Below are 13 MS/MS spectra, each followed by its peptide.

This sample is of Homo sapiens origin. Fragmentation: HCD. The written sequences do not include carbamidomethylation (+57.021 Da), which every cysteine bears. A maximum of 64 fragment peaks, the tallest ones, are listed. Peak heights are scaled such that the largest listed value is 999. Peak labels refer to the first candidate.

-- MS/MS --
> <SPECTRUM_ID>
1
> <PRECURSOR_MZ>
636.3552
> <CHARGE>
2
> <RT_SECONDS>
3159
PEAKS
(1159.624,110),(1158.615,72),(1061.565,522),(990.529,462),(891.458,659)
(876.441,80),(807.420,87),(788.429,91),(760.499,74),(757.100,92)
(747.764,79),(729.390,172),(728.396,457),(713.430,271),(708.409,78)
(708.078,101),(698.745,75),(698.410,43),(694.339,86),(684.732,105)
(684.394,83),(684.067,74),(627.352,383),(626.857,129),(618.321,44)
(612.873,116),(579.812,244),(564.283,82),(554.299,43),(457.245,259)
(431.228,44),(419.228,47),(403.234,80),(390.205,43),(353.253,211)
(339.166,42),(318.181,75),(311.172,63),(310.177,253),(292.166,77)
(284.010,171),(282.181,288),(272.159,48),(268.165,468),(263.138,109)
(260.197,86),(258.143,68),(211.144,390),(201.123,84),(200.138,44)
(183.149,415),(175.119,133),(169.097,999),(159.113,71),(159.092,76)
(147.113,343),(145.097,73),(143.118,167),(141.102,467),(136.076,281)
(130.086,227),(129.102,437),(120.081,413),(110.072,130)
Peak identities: 147.11 is y1, 310.18 is y2, 457.25 is y3, 627.35 is y5, 728.40 is y6, 891.46 is y7, 990.53 is y8, 1061.57 is y9, 1158.62 is y10, 579.81 is y10^2, 211.14 is b2, 282.18 is b3, 129.10 is y1-H2O, 130.09 is y1-NH3, 292.17 is y2-H2O, 183.15 is a2, 141.10 is internal-PA-CO, 169.10 is internal-PA, 263.14 is internal-VY, 268.17 is internal-PAV, 272.16 is internal-TGL, 318.18 is internal-GLF, 419.23 is internal-TGLF, 431.23 is internal-PAVY, 120.08 is immonium F, 136.08 is immonium Y
Sequence: LPAVYTGLFYK
Assignment confidence: 0.99
Mass error: -0.2 ppm
Bonds covered: 9 of 10
Protein's organism: Homo sapiens
Neutral mass: 1270.696 Da
Order not shown by the fragments: G7-L8

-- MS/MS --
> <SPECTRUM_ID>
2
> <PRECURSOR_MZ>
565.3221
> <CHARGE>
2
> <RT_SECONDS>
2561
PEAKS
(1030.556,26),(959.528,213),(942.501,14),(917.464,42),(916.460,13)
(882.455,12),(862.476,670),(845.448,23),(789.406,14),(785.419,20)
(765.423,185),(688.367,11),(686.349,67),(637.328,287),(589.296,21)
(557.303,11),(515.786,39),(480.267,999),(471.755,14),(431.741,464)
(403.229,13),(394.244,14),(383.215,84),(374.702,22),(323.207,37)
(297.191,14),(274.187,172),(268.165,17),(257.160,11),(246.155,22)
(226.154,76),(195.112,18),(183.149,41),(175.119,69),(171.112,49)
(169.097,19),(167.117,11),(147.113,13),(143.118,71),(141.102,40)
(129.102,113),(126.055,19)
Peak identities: 175.12 is y1, 274.19 is y2, 403.23 is y3, 637.33 is y5, 765.42 is y6, 383.22 is y6^2, 862.48 is y7, 431.74 is y7^2, 959.53 is y8, 480.27 is y8^2, 1030.56 is y9, 515.79 is y9^2, 171.11 is b2, 268.17 is b3, 257.16 is y2-NH3, 374.70 is y6-NH3^2, 845.45 is y7-NH3, 942.50 is y8-NH3, 471.76 is y8-NH3^2, 143.12 is a2, 141.10 is internal-AP-CO, 167.12 is internal-PP-CO, 169.10 is internal-AP, 195.11 is internal-PP, 226.15 is internal-PK, 297.19 is internal-PKA, 323.21 is internal-PPK, 394.24 is internal-APPK, 557.30 is internal-PPKAY, 589.30 is internal-PKAYE, 686.35 is internal-PPKAYE, 688.37 is internal-PKAYEV
Sequence: VAPPKAYEVR
Assignment confidence: 0.99
Mass error: +0.4 ppm
Bonds covered: 8 of 9
Protein's organism: Homo sapiens
Neutral mass: 1128.630 Da
Order not shown by the fragments: A6-Y7

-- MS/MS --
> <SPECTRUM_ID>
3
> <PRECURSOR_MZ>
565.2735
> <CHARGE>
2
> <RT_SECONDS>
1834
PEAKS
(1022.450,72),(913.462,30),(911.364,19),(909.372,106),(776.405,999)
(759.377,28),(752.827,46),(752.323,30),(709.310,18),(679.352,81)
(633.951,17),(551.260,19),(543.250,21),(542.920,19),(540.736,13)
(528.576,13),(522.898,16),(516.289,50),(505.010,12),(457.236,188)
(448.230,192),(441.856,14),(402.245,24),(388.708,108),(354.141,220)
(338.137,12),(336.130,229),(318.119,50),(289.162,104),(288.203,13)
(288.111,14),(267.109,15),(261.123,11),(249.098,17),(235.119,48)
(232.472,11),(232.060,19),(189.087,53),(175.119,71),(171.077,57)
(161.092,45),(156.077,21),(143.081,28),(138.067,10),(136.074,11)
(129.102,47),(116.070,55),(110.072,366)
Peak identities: 175.12 is y1, 288.20 is y2, 402.25 is y3, 516.29 is y4, 679.35 is y5, 776.41 is y6, 388.71 is y6^2, 913.46 is y7, 457.24 is y7^2, 354.14 is b3, 759.38 is y6-NH3, 336.13 is b3-H2O, 189.09 is a2, 235.12 is internal-HP, 249.10 is internal-EH-H2O, 261.12 is internal-PY, 267.11 is internal-EH, 110.07 is immonium H, 136.07 is immonium Y
Sequence: SEHPYNNLR
Assignment confidence: 0.99
Mass error: +1.1 ppm
Bonds covered: 7 of 8
Neutral mass: 1128.532 Da
Order not shown by the fragments: S1-E2

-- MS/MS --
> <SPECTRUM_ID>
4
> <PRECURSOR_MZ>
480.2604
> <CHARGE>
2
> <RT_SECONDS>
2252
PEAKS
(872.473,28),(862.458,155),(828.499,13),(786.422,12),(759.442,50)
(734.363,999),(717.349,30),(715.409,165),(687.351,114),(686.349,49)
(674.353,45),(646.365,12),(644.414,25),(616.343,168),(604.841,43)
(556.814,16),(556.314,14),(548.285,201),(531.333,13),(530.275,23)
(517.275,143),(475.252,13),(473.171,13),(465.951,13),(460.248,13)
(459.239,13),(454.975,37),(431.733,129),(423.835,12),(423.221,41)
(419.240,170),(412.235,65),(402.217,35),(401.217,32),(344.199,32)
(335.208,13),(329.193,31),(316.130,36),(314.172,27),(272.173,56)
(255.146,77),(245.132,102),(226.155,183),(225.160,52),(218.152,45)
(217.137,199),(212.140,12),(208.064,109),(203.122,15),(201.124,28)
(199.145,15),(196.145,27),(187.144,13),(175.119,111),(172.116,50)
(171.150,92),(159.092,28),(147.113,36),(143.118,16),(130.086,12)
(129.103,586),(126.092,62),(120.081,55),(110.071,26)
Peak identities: 175.12 is y1, 272.17 is y2, 419.24 is y3, 548.29 is y4, 734.36 is y5, 862.46 is y6, 431.73 is y6^2, 226.16 is b2, 412.24 is b3, 255.15 is y2-NH3, 402.22 is y3-NH3, 530.28 is y4-H2O, 423.22 is y6-NH3^2, 316.13 is internal-WE, 120.08 is immonium F, 159.09 is immonium W
Sequence: PKWEFPR
Assignment confidence: 0.99
Mass error: +3.9 ppm
Bonds covered: 6 of 6
Neutral mass: 958.506 Da
Order not shown by the fragments: none

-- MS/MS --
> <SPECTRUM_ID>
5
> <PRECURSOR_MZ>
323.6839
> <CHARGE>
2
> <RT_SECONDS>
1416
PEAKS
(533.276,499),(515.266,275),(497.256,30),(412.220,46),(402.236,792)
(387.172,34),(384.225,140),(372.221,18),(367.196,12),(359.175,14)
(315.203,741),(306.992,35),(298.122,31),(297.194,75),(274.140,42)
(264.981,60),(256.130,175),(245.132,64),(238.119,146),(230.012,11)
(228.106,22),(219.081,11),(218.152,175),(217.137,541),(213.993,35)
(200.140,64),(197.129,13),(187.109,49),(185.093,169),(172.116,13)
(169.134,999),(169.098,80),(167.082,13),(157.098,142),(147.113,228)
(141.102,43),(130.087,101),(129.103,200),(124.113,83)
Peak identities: 147.11 is y1, 218.15 is y2, 315.20 is y3, 402.24 is y4, 533.28 is y5, 245.13 is b2, 129.10 is y1-H2O, 130.09 is y1-NH3, 200.14 is y2-H2O, 297.19 is y3-H2O, 384.23 is y4-H2O, 515.27 is y5-H2O, 217.14 is a2, 141.10 is internal-PA-CO, 157.10 is internal-SP-CO, 167.08 is internal-SP-H2O, 169.10 is internal-PA, 185.09 is internal-SP, 219.08 is internal-MS, 238.12 is internal-SPA-H2O, 256.13 is internal-SPA, 387.17 is internal-MSPA
Sequence: IMSPAK
Assignment confidence: 0.99
Mass error: +2.0 ppm
Bonds covered: 5 of 5
Neutral mass: 645.353 Da
Order not shown by the fragments: none

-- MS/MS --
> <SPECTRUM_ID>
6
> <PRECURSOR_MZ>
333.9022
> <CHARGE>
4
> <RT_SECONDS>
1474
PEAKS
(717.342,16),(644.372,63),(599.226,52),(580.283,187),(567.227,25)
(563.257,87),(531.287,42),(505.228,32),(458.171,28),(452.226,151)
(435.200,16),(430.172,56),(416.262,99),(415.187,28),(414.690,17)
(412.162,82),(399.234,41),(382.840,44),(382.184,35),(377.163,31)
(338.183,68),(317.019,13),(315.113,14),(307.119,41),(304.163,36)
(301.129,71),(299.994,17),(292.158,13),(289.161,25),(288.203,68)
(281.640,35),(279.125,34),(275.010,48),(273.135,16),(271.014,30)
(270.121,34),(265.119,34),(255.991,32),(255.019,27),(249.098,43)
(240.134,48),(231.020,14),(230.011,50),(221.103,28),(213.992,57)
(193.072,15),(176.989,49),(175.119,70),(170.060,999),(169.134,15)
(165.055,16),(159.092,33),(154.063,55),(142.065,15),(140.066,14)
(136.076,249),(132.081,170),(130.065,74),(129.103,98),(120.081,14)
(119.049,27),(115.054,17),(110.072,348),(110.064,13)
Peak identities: 338.18 is y2, 452.23 is y3, 580.28 is y4, 717.34 is y5, 505.23 is y7^2, 382.84 is y8^3, 377.16 is b5^2, 435.20 is y3-NH3, 563.26 is y4-NH3, 414.69 is y6-H2O^2, 415.19 is y6-NH3^2, 412.16 is internal-HYE-H2O, 430.17 is internal-HYE, 567.23 is internal-HYEH, 110.07 is immonium H, 136.08 is immonium Y, 159.09 is immonium W
Sequence: WHYEHQNRY
Assignment confidence: 0.99
Mass error: +0.1 ppm
Bonds covered: 6 of 8
Protein's organism: Homo sapiens
Neutral mass: 1331.580 Da
Order not shown by the fragments: Y3-E4, R8-Y9

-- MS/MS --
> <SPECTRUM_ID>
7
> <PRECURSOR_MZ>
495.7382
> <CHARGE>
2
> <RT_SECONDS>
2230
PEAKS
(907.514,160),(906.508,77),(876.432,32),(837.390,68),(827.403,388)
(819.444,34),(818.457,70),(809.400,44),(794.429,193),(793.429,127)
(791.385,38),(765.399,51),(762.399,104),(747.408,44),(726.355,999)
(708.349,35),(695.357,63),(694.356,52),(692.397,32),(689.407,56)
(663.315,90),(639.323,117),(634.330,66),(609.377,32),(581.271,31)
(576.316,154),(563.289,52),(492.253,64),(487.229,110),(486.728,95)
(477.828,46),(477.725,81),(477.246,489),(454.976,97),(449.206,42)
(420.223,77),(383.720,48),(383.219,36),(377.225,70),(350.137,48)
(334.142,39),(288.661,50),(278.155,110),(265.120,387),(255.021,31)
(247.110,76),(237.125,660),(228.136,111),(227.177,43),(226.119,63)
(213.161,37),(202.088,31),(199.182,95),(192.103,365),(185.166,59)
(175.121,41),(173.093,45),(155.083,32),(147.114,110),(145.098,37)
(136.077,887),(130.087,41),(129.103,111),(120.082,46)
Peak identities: 147.11 is y1, 278.16 is y2, 377.23 is y3, 492.25 is y4, 639.32 is y5, 726.36 is y6, 827.40 is y7, 265.12 is b2, 129.10 is y1-H2O, 130.09 is y1-NH3, 708.35 is y6-H2O, 809.40 is y7-H2O, 247.11 is b2-H2O, 334.14 is b3-H2O, 237.13 is a2, 486.73 is p-H2O^2, 487.23 is p-NH3^2, 350.14 is internal-SFD, 449.21 is internal-SFDV, 120.08 is immonium F, 136.08 is immonium Y
Sequence: YTSFDVMK
Assignment confidence: 0.99
Mass error: +9.1 ppm
Bonds covered: 7 of 7
Protein's organism: Homo sapiens
Neutral mass: 989.462 Da
Order not shown by the fragments: none

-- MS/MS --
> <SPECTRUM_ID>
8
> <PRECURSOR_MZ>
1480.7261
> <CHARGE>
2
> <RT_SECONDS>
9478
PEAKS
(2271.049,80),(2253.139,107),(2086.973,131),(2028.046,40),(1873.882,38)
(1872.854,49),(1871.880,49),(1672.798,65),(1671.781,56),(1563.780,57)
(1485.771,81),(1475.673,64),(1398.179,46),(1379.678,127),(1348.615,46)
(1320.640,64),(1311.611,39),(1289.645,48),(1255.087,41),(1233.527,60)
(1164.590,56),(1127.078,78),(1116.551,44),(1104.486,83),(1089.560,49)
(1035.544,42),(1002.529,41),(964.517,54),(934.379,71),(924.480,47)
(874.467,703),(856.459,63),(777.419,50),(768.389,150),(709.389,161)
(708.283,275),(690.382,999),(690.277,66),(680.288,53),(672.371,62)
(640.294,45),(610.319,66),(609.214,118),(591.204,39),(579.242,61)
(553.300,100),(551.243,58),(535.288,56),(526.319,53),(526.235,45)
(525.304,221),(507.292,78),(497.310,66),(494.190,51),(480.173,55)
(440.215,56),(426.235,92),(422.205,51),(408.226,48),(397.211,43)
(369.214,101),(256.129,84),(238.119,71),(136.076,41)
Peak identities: 690.38 is y7, 777.42 is y8, 874.47 is y9, 1002.53 is y10, 1089.56 is y11, 1289.65 is y13, 1485.77 is y15, 2253.14 is y22, 1127.08 is y22^2, 579.24 is b6, 708.28 is b7, 934.38 is b9, 1104.49 is b11, 1233.53 is b12, 1475.67 is b14, 1671.78 is b16, 1871.88 is b18, 2086.97 is b20, 2271.05 is b22, 1398.18 is b28^2, 672.37 is y7-H2O, 856.46 is y9-H2O, 690.28 is b7-H2O, 1255.09 is b25-NH3^2, 1311.61 is b26-NH3^2, 551.24 is a6, 680.29 is a7, 238.12 is internal-PGT-H2O, 256.13 is internal-PGT, 369.21 is internal-PGTL, 397.21 is internal-PEGL, 426.24 is internal-PGTLG, 440.22 is internal-PSPGT, 525.30 is internal-PGTLGV, 553.30 is internal-PSPGTL, 640.29 is internal-PEGLEN, 136.08 is immonium Y, 1672.80 is b16 iso1
Sequence: VDSGGYEPEGLENKPVAESQPSPGTLGVF
Assignment confidence: 0.99
Mass error: +9.8 ppm
Bonds covered: 13 of 28
Protein's organism: Homo sapiens
Neutral mass: 2959.438 Da
Order not shown by the fragments: V1-Y6, P8-E9, G10-L11, N13-K14, P15-V16, A17-E18, P23-V28

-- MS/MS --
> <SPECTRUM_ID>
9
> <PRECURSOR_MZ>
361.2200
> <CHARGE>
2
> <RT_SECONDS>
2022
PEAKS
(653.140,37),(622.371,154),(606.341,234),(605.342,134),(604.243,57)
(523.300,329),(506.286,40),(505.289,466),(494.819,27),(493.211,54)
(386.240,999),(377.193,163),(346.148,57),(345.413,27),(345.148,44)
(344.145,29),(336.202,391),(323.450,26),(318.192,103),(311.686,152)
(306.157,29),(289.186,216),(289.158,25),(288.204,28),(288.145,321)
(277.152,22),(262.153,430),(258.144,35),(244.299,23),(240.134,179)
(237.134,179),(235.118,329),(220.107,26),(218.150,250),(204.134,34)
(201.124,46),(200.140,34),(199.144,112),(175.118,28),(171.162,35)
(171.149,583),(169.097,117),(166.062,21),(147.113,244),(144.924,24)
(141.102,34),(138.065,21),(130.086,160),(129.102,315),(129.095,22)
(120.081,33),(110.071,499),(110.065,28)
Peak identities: 147.11 is y1, 218.15 is y2, 289.19 is y3, 386.24 is y4, 523.30 is y5, 262.15 is y5^2, 622.37 is y6, 311.69 is y6^2, 199.14 is b2, 336.20 is b3, 129.10 is y1-H2O, 130.09 is y1-NH3, 200.14 is y2-H2O, 201.12 is y2-NH3, 605.34 is y6-NH3, 318.19 is b3-H2O, 171.15 is a2, 141.10 is internal-PA-CO, 169.10 is internal-PA, 235.12 is internal-HP, 237.13 is internal-VH, 240.13 is internal-PAA, 306.16 is internal-HPA, 377.19 is internal-HPAA, 110.07 is immonium H
Sequence: VVHPAAK
Assignment confidence: 0.99
Mass error: -3.9 ppm
Bonds covered: 6 of 6
Protein's organism: Homo sapiens
Neutral mass: 720.425 Da
Order not shown by the fragments: none

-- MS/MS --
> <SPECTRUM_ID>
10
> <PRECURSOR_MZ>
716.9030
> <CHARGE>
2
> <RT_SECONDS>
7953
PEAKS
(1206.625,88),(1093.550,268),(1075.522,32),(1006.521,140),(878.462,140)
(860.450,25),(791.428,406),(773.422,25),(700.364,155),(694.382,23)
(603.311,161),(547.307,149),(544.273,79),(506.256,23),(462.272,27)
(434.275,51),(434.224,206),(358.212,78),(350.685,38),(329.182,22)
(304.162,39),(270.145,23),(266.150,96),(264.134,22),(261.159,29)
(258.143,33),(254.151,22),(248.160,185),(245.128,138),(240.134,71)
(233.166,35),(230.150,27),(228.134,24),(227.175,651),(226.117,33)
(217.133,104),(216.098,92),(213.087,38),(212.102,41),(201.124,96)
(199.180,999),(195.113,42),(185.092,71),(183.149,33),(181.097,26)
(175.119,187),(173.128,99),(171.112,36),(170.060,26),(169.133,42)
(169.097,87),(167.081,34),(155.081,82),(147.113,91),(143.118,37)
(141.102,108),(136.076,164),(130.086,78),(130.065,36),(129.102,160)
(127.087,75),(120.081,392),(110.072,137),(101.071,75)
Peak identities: 147.11 is y1, 248.16 is y2, 434.22 is y4, 547.31 is y5, 694.38 is y6, 791.43 is y7, 878.46 is y8, 1006.52 is y10, 1093.55 is y11, 1206.63 is y12, 227.18 is b2, 129.10 is y1-H2O, 130.09 is y1-NH3, 230.15 is y2-H2O, 773.42 is y7-H2O, 860.45 is y8-H2O, 199.18 is a2, 143.12 is internal-LG-CO, 167.08 is internal-SP-H2O, 171.11 is internal-LG, 173.13 is internal-LS-CO, 185.09 is internal-SP, 201.12 is internal-LS, 216.10 is internal-SGA, 217.13 is internal-PF-CO, 233.17 is internal-FL-CO, 240.13 is internal-LSG-H2O, 245.13 is internal-PF, 258.14 is internal-LSG, 261.16 is internal-FL, 329.18 is internal-LSGA, 358.21 is internal-PFL, 544.27 is internal-PFLGE, 120.08 is immonium F
Sequence: ILLSGASPFLGETK
Assignment confidence: 0.99
Mass error: -4.1 ppm
Bonds covered: 10 of 13
Protein's organism: Homo sapiens
Neutral mass: 1431.791 Da
Order not shown by the fragments: G5-A6, G11-E12

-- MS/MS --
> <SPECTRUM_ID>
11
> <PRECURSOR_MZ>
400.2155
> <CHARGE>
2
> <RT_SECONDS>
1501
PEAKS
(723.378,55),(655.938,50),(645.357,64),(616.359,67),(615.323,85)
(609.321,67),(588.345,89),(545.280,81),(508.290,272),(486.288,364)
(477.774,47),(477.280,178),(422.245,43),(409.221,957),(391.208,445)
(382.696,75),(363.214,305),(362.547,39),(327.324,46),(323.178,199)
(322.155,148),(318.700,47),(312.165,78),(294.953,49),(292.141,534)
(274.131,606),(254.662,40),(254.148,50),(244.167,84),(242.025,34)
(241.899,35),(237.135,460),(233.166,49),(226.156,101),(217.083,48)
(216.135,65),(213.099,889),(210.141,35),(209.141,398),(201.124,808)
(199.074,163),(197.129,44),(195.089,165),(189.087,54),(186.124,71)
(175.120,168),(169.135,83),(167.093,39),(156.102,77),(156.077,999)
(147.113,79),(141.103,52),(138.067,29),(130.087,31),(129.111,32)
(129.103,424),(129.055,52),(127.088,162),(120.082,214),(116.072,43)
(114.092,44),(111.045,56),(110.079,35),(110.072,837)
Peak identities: 156.08 is y1, 213.10 is y2, 312.17 is y3, 409.22 is y4, 508.29 is y5, 323.18 is y6^2, 292.14 is b3, 391.21 is b4, 138.07 is y1-H2O, 195.09 is y2-H2O, 274.13 is b3-H2O, 127.09 is a2, 363.21 is a4, 169.14 is internal-VP-CO, 197.13 is internal-VP, 209.14 is internal-HV-CO, 237.14 is internal-HV, 110.07 is immonium H
Sequence: GPHVPVGH
Assignment confidence: 0.99
Mass error: +3.5 ppm
Bonds covered: 6 of 7
Protein's organism: Homo sapiens
Neutral mass: 798.416 Da
Order not shown by the fragments: G1-P2

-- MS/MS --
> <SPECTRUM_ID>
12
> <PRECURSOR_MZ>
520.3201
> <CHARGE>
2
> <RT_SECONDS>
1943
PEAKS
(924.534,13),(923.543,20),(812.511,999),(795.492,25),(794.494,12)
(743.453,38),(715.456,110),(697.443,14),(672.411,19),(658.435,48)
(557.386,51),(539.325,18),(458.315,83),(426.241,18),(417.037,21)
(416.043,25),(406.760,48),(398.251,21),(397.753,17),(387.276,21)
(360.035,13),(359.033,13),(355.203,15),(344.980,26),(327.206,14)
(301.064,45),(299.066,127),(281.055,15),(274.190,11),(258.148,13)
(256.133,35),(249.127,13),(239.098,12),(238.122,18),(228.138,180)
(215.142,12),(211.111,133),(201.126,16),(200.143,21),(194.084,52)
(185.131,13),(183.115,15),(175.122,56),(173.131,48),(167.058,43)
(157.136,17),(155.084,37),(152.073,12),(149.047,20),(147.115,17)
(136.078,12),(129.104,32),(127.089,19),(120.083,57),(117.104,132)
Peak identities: 175.12 is y1, 274.19 is y2, 387.28 is y3, 458.32 is y4, 557.39 is y5, 658.44 is y6, 715.46 is y7, 812.51 is y8, 406.76 is y8^2, 228.14 is b2, 697.44 is y7-H2O, 794.49 is y8-H2O, 397.75 is y8-H2O^2, 923.54 is y9-NH3, 211.11 is b2-NH3, 200.14 is a2, 127.09 is internal-PG-CO, 155.08 is internal-PG, 157.14 is internal-AL-CO, 173.13 is internal-TV-CO, 183.12 is internal-TV-H2O, 185.13 is internal-AL, 201.13 is internal-TV, 238.12 is internal-PGT-H2O, 256.13 is internal-PGT, 258.15 is internal-GTV, 355.20 is internal-PGTV, 426.24 is internal-PGTVA, 539.33 is internal-PGTVAL
Sequence: VQPGTVALVR
Assignment confidence: 0.99
Mass error: +6.8 ppm
Bonds covered: 8 of 9
Protein's organism: Homo sapiens
Neutral mass: 1038.626 Da
Order not shown by the fragments: V1-Q2

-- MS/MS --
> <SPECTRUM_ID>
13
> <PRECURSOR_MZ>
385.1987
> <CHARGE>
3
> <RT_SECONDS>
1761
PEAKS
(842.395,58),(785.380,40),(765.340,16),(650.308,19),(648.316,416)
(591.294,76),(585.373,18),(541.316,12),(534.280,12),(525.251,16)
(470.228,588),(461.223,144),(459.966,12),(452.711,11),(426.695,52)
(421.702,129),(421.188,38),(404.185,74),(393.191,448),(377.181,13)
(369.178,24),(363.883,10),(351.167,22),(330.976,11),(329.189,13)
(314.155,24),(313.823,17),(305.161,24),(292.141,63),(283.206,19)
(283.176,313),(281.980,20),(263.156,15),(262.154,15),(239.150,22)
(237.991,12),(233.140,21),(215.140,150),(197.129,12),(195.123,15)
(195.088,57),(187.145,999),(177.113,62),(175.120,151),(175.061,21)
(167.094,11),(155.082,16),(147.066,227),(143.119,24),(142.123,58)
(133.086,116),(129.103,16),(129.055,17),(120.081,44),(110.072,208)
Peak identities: 175.12 is y1, 421.19 is y3, 591.29 is y5, 648.32 is y6, 785.38 is y7, 393.19 is y7^2, 842.40 is y8, 421.70 is y8^2, 470.23 is y9^2, 313.82 is y9^3, 215.14 is b2, 461.22 is y9-H2O^2, 197.13 is b2-H2O, 187.15 is a2, 155.08 is internal-PG, 167.09 is internal-GH-CO, 195.09 is internal-GH, 292.14 is internal-PGH, 110.07 is immonium H
Sequence: TIPGHGGIMDR
Assignment confidence: 0.99
Mass error: +2.9 ppm
Bonds covered: 7 of 10
Neutral mass: 1152.574 Da
Order not shown by the fragments: T1-I2, G7-I8, M9-D10